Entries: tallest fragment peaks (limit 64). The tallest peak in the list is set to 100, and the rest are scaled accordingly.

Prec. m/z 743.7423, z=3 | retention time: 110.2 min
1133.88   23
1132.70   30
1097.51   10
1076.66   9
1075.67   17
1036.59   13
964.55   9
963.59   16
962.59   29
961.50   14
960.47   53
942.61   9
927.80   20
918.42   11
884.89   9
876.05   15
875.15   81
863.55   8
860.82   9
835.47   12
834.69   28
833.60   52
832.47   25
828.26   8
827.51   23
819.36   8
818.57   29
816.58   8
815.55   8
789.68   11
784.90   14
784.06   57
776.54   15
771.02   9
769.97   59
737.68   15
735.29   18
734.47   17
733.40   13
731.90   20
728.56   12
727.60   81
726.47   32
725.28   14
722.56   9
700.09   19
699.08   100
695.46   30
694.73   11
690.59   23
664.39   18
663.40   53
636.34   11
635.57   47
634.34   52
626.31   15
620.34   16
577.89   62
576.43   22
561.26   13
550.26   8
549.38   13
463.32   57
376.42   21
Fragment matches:
b11 2+ 699.08
b15-H2O 2+ 875.15
b12 2+ 727.60
b9 2+ 577.89
b13 2+ 784.06
y2 463.32
b7 960.47
y4 663.40
b10 2+ 634.34
y6 833.60
y9 1132.70
b14-H2O 2+ 818.57
y7 962.59
y6 M+1 834.69
b6 832.47
b14 2+ 827.51
y9 M+1 1133.88
y3 576.43
y1 376.42
b16 2+ 927.80
y4 M+1 664.39
y8 1075.67
y7 M+1 963.59
y5 776.54
b7 M+1 961.50
b8 2+ 549.38
b5 733.40
b3 561.26
b8 1097.51
y8 M+1 1076.66
y6-NH3 816.58
y6-H2O 815.55
Peptide call: (+229.16)-SEDTAVQHGLEGLSISK(+229.16)
Confidence: 99%
Chemical formula: C90[13C]8H163N23[15N]2O33
Calculated mass: 2228.2054 Da
Precursor error: -0.2 ppm
Bonds covered: 13 of 16
Protein match: Interferon-induced protein with tetratricopeptide repeats 3 (IFIT3, O14879)
Residues: 374-390

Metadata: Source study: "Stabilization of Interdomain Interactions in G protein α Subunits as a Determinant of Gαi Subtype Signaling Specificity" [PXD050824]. The sample was prepared from Homo sapiens. Digestion was done with trypsin. The peptide ions were fragmented by CID; the mass spectrometer was Orbitrap Fusion. Fragment tolerance: 0.5 m/z.